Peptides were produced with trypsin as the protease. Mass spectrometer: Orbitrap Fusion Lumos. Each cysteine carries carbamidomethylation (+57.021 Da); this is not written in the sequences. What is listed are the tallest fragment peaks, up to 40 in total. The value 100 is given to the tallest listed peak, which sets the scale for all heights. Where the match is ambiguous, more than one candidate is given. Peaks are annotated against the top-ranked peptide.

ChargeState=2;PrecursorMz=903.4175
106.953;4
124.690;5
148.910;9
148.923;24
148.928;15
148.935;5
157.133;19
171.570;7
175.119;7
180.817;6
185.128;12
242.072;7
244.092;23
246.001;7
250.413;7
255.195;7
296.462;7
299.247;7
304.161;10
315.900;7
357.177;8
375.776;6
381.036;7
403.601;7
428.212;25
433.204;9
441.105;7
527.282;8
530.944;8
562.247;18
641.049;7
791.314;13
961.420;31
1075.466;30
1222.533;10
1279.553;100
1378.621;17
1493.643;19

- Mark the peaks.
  [(175.119, "y1 +R"), (304.161, "y2 +E"), (433.204, "y3 +E"), (562.247, "y4 +E"), (791.314, "y6 +ND"), (961.420, "y8 +GL"), (1075.466, "y9 +N"), (1222.533, "y10 +F"), (1279.553, "y11 +G"), (1378.621, "y12 +V"), (1493.643, "y13 +D"), (185.128, "b2 +AL"), (428.212, "b4 +QD"), (527.282, "b5 +V"), (157.133, "a2"), (244.092, "internal QD"), (357.177, "internal LQD")]

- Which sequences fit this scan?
  ALQDVGFNGLNDEEER
ID confidence: confident, 99%